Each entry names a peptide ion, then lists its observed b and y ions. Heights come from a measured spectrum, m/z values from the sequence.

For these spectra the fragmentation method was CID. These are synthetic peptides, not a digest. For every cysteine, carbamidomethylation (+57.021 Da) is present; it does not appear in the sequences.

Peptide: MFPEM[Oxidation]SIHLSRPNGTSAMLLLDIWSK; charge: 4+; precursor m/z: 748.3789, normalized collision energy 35
[
739.279 <100> <b6>
904.800 <95> <y24(3+)>
1059.002 <44> <b19(2+)>
1002.460 <41> <b18(2+)>
761.419 <34> <y6>
919.790 <32> <b24(3+)>
648.335 <31> <y5>
706.337 <23> <b19(3+)>
874.503 <21> <y7>
721.850 <19> <b12(2+)>
948.801 <14> <b25(3+)>
1115.545 <14> <b20(2+)>
533.308 <11> <y4>
857.764 <10> <b23(3+)>
857.906 <10> <b15(2+)>
652.247 <10> <b5>
936.940 <10> <b17(2+)>
1229.600 <8> <b22(2+)>
780.423 <7> <y21(3+)>
668.643 <7> <b18(3+)>
689.376 <7> <y12(2+)>
953.823 <7> <y25(3+)>
279.116 <7> <b2>
1001.543 <7> <y18(2+)>
630.336 <7> <y17(3+)>
945.001 <7> <y17(2+)>
987.587 <6> <y8>
673.323 <6> <b11(2+)>
624.963 <6> <b17(3+)>
901.422 <6> <b16(2+)>
901.485 <6> <y16(2+)>
420.224 <5> <y3>
595.273 <5> <b10(2+)>
595.336 <5> <y10(2+)>
823.435 <5> <y15(2+)>
807.382 <5> <b14(2+)>
872.449 <4> <y23(3+)>
437.755 <4> <y7(2+)>
1286.142 <4> <b23(2+)>
601.284 <3> <b16(3+)>
601.326 <3> <y16(3+)>
829.435 <3> <y22(3+)>
505.212 <3> <b4>
234.145 <3> <y2>
267.158 <3> <y4(2+)>
494.297 <2> <y8(2+)>
989.422 <2> <b8>
572.273 <2> <b15(3+)>
551.757 <2> <b9(2+)>
495.215 <2> <b8(2+)>
1126.615 <1> <y20(2+)>
519.583 <1> <b13(3+)>
1118.628 <1> <y9>
774.908 <1> <y14(2+)>
449.218 <1> <b11(3+)>
1172.087 <1> <b21(2+)>
538.590 <1> <b14(3+)>
381.213 <1> <y6(2+)>
1243.648 <1> <y22(2+)>
1189.538 <1> <b10>
1189.665 <1> <y10>
481.569 <1> <b12(3+)>
324.671 <1> <y5(2+)>
376.169 <1> <b3>
1102.506 <1> <b9>
1276.697 <1> <y11>
1345.639 <1> <b11>
1645.862 <1> <y15>
751.412 <1> <y20(3+)>
1422.698 <1> <b25(2+)>
]

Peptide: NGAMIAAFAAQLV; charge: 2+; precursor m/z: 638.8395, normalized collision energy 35
[
629.308 <100> <b7>
918.450 <75> <b10>
1046.509 <65> <b11>
1034.570 <27> <y10>
231.170 <26> <y2>
243.109 <24> <b3>
558.270 <11> <b6>
1159.593 <9> <b12>
501.303 <8> <y5>
374.149 <6> <b4>
776.376 <4> <b8>
359.229 <4> <y3>
847.413 <3> <b9>
648.372 <2> <y6>
487.233 <2> <b5>
430.266 <1> <y4>
903.530 <1> <y9>
719.409 <1> <y7>
790.446 <1> <y8>
1162.629 <1> <y12>
]

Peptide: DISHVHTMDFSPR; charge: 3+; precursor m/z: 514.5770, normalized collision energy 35
[
657.306 <100> <y11(2+)>
621.299 <53> <y5>
506.272 <47> <y4>
613.790 <24> <y10(2+)>
395.696 <23> <b7(2+)>
461.216 <22> <b8(2+)>
752.340 <16> <y6>
689.337 <15> <b6>
545.261 <11> <y9(2+)>
359.204 <8> <y3>
853.387 <8> <y7>
345.172 <8> <b6(2+)>
427.197 <7> <y7(2+)>
453.209 <7> <b4>
229.118 <6> <b2>
790.384 <6> <b7>
552.278 <5> <b5>
990.446 <4> <y8>
316.150 <4> <b3>
592.264 <4> <b10(2+)>
272.172 <3> <y2>
518.729 <3> <b9(2+)>
635.780 <2> <b11(2+)>
684.306 <2> <b12(2+)>
376.673 <2> <y6(2+)>
1089.515 <2> <y9>
713.848 <2> <y12(2+)>
227.108 <1> <b4(2+)>
253.640 <1> <y4(2+)>
175.119 <1> <y1>
1036.452 <1> <b9>
921.425 <1> <b8>
311.153 <1> <y5(2+)>
180.106 <1> <y3(2+)>
1183.520 <1> <b10>
]

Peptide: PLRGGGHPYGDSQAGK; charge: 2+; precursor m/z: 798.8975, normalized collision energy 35
[
1107.533 <100> <b11>
675.369 <94> <b7>
922.427 <83> <y9>
697.334 <66> <b14(2+)>
490.262 <58> <y5>
725.845 <45> <b15(2+)>
661.815 <31> <b13(2+)>
662.310 <31> <y7>
935.485 <29> <b9>
693.829 <15> <y14(2+)>
750.371 <14> <y15(2+)>
538.310 <11> <b6>
1322.624 <11> <b13>
1230.550 <10> <y13>
275.171 <9> <y3>
1059.485 <7> <y10>
554.270 <7> <b11(2+)>
825.374 <6> <y8>
1393.661 <6> <b14>
772.421 <6> <b8>
992.506 <6> <b10>
367.245 <4> <b3>
605.289 <3> <y6>
1194.565 <3> <b12>
1173.528 <3> <y12>
1116.507 <2> <y11>
424.267 <2> <b4>
403.230 <2> <y4>
1450.682 <2> <b15>
597.786 <1> <b12(2+)>
1386.651 <1> <y14>
413.190 <1> <y8(2+)>
468.246 <1> <b9(2+)>
615.779 <1> <y13(2+)>
481.288 <1> <b5>
386.714 <1> <b8(2+)>
]

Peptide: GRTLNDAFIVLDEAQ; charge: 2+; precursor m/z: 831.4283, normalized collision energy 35
[
1087.589 <100> <b10>
988.521 <89> <b9>
1200.674 <50> <b11>
674.336 <46> <y6>
575.267 <40> <y5>
875.437 <35> <b8>
1515.780 <24> <b14>
758.394 <22> <b14(2+)>
787.420 <22> <y7>
1444.743 <17> <b13>
728.369 <17> <b7>
657.331 <16> <b6>
1315.700 <14> <b12>
462.183 <12> <y4>
722.875 <10> <b13(2+)>
934.488 <9> <y8>
1005.525 <5> <y9>
658.354 <5> <b12(2+)>
542.305 <4> <b5>
544.298 <3> <b10(2+)>
347.156 <3> <y3>
600.840 <2> <b11(2+)>
428.262 <1> <b4>
1448.727 <1> <y13>
1234.595 <1> <y11>
1120.552 <1> <y10>
494.764 <1> <b9(2+)>
315.178 <1> <b3>
1347.679 <1> <y12>
438.222 <1> <b8(2+)>
364.688 <1> <b7(2+)>
]

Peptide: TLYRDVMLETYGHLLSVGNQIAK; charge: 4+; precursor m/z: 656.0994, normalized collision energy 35
[
630.357 <100> <y6>
631.657 <95> <b16(3+)>
803.086 <88> <y21(3+)>
750.912 <75> <y14(2+)>
846.924 <70> <b14(2+)>
815.433 <56> <y15(2+)>
816.457 <56> <y8>
618.857 <55> <y12(2+)>
625.333 <50> <y17(3+)>
700.388 <45> <y13(2+)>
903.466 <44> <b15(2+)>
581.653 <39> <y16(3+)>
561.287 <37> <b9(2+)>
564.952 <36> <b14(3+)>
496.765 <35> <b8(2+)>
946.982 <34> <b16(2+)>
611.810 <33> <b10(2+)>
802.083 <32> <b21(3+)>
825.762 <32> <b22(3+)>
590.346 <29> <y11(2+)>
573.336 <27> <y5>
521.816 <26> <y10(2+)>
879.439 <24> <b7>
871.975 <22> <y16(2+)>
602.647 <22> <b15(3+)>
683.687 <22> <b18(3+)>
729.425 <21> <y7>
748.399 <21> <b6>
764.388 <20> <b20(3+)>
840.781 <18> <y22(3+)>
527.257 <16> <b13(3+)>
790.382 <15> <b13(2+)>
440.223 <13> <b7(2+)>
459.293 <12> <y4>
693.342 <11> <b11(2+)>
365.216 <10> <y7(2+)>
408.732 <10> <y8(2+)>
992.523 <10> <b8>
534.303 <9> <b4>
996.517 <9> <b17(2+)>
467.261 <9> <y13(3+)>
215.139 <8> <b2>
929.541 <8> <y9>
664.680 <7> <b17(3+)>
412.907 <7> <y12(3+)>
696.698 <6> <y19(3+)>
649.330 <6> <b5>
465.274 <5> <y9(2+)>
315.682 <5> <y6(2+)>
1121.566 <4> <b9>
230.150 <4> <y4(2+)>
325.169 <4> <b5(2+)>
378.202 <3> <b3>
393.900 <3> <y11(3+)>
331.234 <3> <y3>
1044.543 <2> <y19(2+)>
218.150 <2> <y2>
1122.594 <2> <y20(2+)>
287.171 <2> <y5(2+)>
1042.625 <2> <y10>
1222.614 <1> <b10>
1202.620 <1> <b21(2+)>
1179.684 <1> <y11>
1236.706 <1> <y12>
]

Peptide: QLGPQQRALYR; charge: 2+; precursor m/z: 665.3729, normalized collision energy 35
[
1155.627 <100> <b10>
601.344 <63> <y10(2+)>
522.303 <52> <y4>
451.266 <36> <y3>
578.317 <33> <b10(2+)>
524.283 <30> <b5>
338.182 <27> <y2>
544.802 <27> <y9(2+)>
516.291 <21> <y8(2+)>
806.463 <21> <y6>
396.224 <18> <b4>
808.442 <17> <b7>
992.564 <11> <b9>
652.341 <11> <b6>
879.480 <9> <b8>
678.405 <9> <y5>
1201.680 <8> <y10>
440.243 <6> <b8(2+)>
299.171 <4> <b3>
404.725 <4> <b7(2+)>
339.706 <4> <y5(2+)>
242.150 <3> <b2>
1031.574 <3> <y8>
1088.596 <3> <y9>
934.522 <1> <y7>
]

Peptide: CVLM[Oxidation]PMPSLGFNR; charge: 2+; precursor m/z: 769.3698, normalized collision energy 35
[
1018.514 <100> <y9>
748.319 <36> <b6>
790.421 <32> <y7>
520.226 <30> <b4>
373.190 <15> <b3>
1165.549 <14> <y10>
639.820 <13> <y11(2+)>
583.278 <11> <y10(2+)>
493.252 <9> <y4>
693.368 <6> <y6>
1045.488 <6> <b9>
260.106 <6> <b2>
689.354 <5> <y12(2+)>
606.336 <5> <y5>
921.461 <4> <y8>
932.404 <4> <b8>
436.230 <4> <y3>
1249.578 <3> <b11>
617.279 <3> <b5>
1102.509 <3> <b10>
1278.633 <3> <y11>
1363.621 <1> <b12>
289.162 <1> <y2>
509.761 <1> <y9(2+)>
461.234 <1> <y8(2+)>
395.714 <1> <y7(2+)>
845.372 <1> <b7>
347.188 <1> <y6(2+)>
]

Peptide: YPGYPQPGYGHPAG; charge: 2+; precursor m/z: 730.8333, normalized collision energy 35
[
980.458 <100> <y10>
1217.537 <40> <b11>
755.347 <36> <y8>
693.317 <25> <b13(2+)>
481.208 <23> <b4>
706.320 <18> <b6>
609.272 <16> <b11(2+)>
318.145 <16> <b3>
649.302 <14> <y13(2+)>
244.129 <10> <y3>
490.733 <9> <y10(2+)>
1200.543 <7> <y12>
657.799 <7> <b12(2+)>
1023.457 <5> <b9>
1080.479 <4> <b10>
438.210 <3> <y5>
1143.522 <3> <y11>
572.265 <2> <y11(2+)>
601.273 <2> <y6>
261.123 <2> <b2>
860.394 <2> <b8>
600.775 <1> <y12(2+)>
883.406 <1> <y9>
578.261 <1> <b5>
381.188 <1> <y4>
1297.596 <1> <y13>
803.372 <1> <b7>
442.206 <1> <y9(2+)>
378.177 <1> <y8(2+)>
]

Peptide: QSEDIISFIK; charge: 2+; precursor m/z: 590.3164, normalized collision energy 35
[
607.381 <100> <y5>
494.297 <94> <y4>
720.465 <15> <y6>
407.265 <13> <y3>
835.492 <12> <y7>
964.535 <11> <y8>
573.251 <8> <b5>
260.197 <6> <y2>
1033.520 <3> <b9>
1051.567 <3> <y9>
686.336 <3> <b6>
216.098 <2> <b2>
345.140 <2> <b3>
460.167 <2> <b4>
526.287 <2> <y9(2+)>
920.436 <2> <b8>
482.771 <1> <y8(2+)>
304.194 <1> <y5(2+)>
773.368 <1> <b7>
418.250 <1> <y7(2+)>
]

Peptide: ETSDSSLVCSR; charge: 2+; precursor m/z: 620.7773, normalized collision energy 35
[
422.182 <100> <y3>
521.250 <75> <y4>
721.366 <34> <y6>
634.334 <25> <y5>
808.398 <19> <y7>
262.151 <19> <y2>
1010.457 <18> <y9>
819.373 <11> <b8>
505.732 <9> <y9(2+)>
979.404 <8> <b9>
720.305 <7> <b7>
520.189 <6> <b5>
923.425 <6> <y8>
556.256 <5> <y10(2+)>
607.221 <3> <b6>
1066.436 <3> <b10>
433.157 <3> <b4>
231.098 <2> <b2>
462.216 <2> <y8(2+)>
175.119 <1> <y1>
318.130 <1> <b3>
361.187 <1> <y6(2+)>
1111.505 <1> <y10>
]

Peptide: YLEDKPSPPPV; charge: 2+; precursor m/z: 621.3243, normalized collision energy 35
[
965.494 <100> <y9>
409.245 <43> <y4>
836.451 <37> <y8>
833.404 <36> <b7>
562.785 <36> <b10(2+)>
277.155 <34> <b2>
593.329 <23> <y6>
312.192 <18> <y3>
514.258 <16> <b9(2+)>
521.224 <15> <b4>
930.457 <14> <b8>
721.424 <13> <y7>
649.319 <13> <b5>
1027.510 <12> <b9>
215.139 <11> <y2>
539.793 <10> <y10(2+)>
406.197 <10> <b3>
746.372 <3> <b6>
1078.578 <3> <y10>
465.732 <3> <b8(2+)>
483.251 <3> <y9(2+)>
496.277 <2> <y5>
361.216 <1> <y7(2+)>
417.206 <1> <b7(2+)>
1124.562 <1> <b10>
325.163 <1> <b5(2+)>
418.729 <1> <y8(2+)>
]